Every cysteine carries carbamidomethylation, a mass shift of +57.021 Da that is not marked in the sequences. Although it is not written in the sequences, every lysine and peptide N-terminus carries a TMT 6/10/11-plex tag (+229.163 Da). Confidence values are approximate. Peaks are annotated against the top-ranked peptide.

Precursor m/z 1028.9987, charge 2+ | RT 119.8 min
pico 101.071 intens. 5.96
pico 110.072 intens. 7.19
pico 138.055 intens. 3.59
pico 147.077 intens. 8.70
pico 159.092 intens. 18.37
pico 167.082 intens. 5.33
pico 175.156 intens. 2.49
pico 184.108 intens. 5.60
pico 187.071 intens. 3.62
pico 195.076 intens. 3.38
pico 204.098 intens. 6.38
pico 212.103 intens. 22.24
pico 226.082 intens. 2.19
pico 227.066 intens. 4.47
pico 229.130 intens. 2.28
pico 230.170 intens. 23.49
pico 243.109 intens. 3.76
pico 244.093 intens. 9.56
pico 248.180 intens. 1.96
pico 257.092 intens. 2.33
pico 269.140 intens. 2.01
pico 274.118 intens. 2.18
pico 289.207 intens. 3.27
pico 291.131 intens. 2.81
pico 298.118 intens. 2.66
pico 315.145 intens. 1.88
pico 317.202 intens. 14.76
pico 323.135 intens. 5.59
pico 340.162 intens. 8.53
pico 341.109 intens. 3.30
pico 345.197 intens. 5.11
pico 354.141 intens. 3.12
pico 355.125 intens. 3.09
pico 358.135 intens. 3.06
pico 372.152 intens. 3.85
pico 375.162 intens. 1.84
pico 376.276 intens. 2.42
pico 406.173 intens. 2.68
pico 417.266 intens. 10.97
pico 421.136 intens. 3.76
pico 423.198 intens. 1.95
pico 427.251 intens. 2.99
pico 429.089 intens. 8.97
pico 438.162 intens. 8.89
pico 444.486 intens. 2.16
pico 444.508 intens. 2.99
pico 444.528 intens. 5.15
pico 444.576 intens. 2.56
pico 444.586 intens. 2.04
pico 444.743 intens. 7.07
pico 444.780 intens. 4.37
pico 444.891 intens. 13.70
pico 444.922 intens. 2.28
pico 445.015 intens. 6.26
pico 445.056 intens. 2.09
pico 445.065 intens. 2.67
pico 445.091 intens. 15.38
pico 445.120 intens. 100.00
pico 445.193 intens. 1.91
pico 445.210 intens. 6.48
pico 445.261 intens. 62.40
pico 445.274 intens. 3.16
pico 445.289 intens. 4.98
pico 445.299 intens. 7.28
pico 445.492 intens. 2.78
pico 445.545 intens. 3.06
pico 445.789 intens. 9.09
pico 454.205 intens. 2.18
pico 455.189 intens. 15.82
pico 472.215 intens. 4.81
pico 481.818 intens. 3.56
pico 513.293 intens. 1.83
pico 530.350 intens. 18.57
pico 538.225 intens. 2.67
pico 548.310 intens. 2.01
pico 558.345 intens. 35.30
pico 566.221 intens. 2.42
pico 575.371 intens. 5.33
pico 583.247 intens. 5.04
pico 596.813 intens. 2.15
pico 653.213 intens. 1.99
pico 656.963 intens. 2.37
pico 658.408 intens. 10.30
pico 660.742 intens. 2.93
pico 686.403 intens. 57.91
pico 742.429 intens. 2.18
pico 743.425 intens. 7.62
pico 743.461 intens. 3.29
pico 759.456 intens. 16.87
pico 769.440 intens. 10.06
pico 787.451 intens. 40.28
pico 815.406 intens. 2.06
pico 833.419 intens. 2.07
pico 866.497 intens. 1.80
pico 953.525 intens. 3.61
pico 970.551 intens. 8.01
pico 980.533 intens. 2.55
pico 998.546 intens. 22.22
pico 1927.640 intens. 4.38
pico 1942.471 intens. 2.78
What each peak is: 147.08: y1 +Q, 204.10: y2 +G, 291.13: y3 +S, 317.20: b1 +S, 445.26: b2 +Q, 558.35: b3 +I, 686.40: b4 +Q, 787.45: b5 +T, 998.55: b7 +PN, 187.07: y2-NH3, 427.25: b2-H2O, 769.44: b5-H2O, 866.50: b6-H2O, 980.53: b7-H2O, 289.21: a1, 417.27: a2, 530.35: a3, 658.41: a4, 759.46: a5, 970.55: a7, 340.16: int(PNQ), 358.14: int(NQD), 372.15: int(QDQ), 423.20: int(PNPN), 454.21: int(NPNQ), 455.19: int(PNQD), 583.25: int(PNQDQ), 101.07: imm Q, 159.09: imm W, 230.17: cleaved tag
Suggested sequence: SQIQTPNPNQDQWSGQ (firm)
Mods: only the fixed ones
Molecular formula: C84[13C]4H134N25[15N]O31
Calculated monoisotopic mass: 2055.9813 Da
Precursor mass error: +0.8 ppm
Share of listed intensity explained: 52%
Bonds covered: 9 of 15
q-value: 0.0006
Protein: Semenogelin-2 (SEMG2, Q02383)
Precursor neutral mass: 2055.983 Da

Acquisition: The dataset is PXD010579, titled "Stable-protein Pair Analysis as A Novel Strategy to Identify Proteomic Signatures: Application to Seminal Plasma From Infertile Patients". Biological source: Homo sapiens. Sample details: material: seminal plasma. The peptides come from proteins digested with trypsin. These are HCD spectra acquired on LTQ Orbitrap Velos.